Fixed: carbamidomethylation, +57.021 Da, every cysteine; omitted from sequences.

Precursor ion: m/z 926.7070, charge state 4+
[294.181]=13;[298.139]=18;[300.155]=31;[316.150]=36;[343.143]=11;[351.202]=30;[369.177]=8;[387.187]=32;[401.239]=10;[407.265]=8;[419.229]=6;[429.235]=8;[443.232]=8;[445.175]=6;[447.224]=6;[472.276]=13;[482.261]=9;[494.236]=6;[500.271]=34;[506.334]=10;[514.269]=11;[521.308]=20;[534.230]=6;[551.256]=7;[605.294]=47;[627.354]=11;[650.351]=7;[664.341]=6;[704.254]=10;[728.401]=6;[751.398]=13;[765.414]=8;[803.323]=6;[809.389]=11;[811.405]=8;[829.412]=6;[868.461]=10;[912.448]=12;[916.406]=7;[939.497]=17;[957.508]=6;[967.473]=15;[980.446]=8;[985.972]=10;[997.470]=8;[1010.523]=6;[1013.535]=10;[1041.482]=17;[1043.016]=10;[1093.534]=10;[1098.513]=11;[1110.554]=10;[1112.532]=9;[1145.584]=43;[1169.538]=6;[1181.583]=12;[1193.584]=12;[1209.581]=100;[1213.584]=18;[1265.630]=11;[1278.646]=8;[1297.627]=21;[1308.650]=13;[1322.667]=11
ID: GELFGPNGPQLPAPNMLM(+15.99)MDRIPLMSETEGLFGK
Certainty: 70%
Not ruled out: GELFGPNGPQLPAPNMLMM(+15.99)DRIPLMSETEGLFGK (confidence 10%); GELFGPNGPQLPAPNM(+15.99)LMMDRIPLMSETEGLFGK (confidence 5%)
Localization is not certain.
From protein: 3-hydroxydecanoyl-[acyl-carrier-protein] dehydratase (fabA, B6ELS3) | Position in protein: 19-52 | Species: Aliivibrio salmonicida
Fragment matches for the leading candidate: y3 at 351.202 | y5 at 521.308 | y6 at 650.351 | y7 at 751.398 | y9 at 967.473 | y10 at 1098.513 | y12 at 1308.650 | y16^2 at 912.448 | y17^2 at 985.972 | y21^2 at 1213.584 | y21^3 at 809.389 | y23^2 at 1297.627 | b3 at 300.155 | b4 at 447.224 | b10 at 997.470 | b11 at 1110.554 | b13 at 1278.646 | y11-18 at 1193.584 | y21-64^2 at 1181.583 | y23-64^2 at 1265.630 | b10-17 at 980.446 | b11-17 at 1093.534 | a4 at 419.229 | internal PNM at 343.143 | internal PNGPQ at 494.236

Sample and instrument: Biological source: Aliivibrio salmonicida LFI1238. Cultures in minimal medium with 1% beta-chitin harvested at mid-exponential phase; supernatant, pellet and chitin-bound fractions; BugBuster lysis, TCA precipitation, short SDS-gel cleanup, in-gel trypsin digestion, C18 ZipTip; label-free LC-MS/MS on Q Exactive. The sample: strain: LFI1238; medium: minimal medium with 1% beta-chitin as sole carbon source; time: mid-exponential phase. The sample was digested using trypsin. Fragment spectra were generated by HCD and measured on Q Exactive.